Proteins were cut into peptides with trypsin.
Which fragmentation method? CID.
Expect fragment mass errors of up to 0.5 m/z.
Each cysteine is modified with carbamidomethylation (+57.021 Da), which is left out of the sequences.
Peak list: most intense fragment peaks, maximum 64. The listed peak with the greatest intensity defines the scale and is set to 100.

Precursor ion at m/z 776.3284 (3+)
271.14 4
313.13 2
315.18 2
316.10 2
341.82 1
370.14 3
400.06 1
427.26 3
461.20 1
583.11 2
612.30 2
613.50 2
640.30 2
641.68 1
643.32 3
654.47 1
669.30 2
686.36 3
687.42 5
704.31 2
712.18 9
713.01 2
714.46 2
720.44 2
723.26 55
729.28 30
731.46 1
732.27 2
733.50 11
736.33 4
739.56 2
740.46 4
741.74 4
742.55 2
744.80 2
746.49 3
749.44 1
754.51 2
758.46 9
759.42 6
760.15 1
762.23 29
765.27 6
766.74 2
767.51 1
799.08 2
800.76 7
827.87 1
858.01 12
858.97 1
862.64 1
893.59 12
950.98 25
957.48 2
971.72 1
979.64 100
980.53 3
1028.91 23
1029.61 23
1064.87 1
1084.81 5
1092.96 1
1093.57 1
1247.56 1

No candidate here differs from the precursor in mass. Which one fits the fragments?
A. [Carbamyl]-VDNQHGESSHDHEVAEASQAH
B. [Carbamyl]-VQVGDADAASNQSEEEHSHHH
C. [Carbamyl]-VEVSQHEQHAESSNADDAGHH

Answer: B
The counts of b and y ions that match are 3 for A, 16 for B and 5 for C.

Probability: 0.85
Identified fragments: 271.14 b2 | 370.14 b3 | 427.26 b4 | 723.26 y20-H2O+++ | 729.28 y12++ or y20+++ | 858.01 y15++ | 893.59 y16++ | 950.98 y17++ | 979.64 y18++ | 1028.91 y19++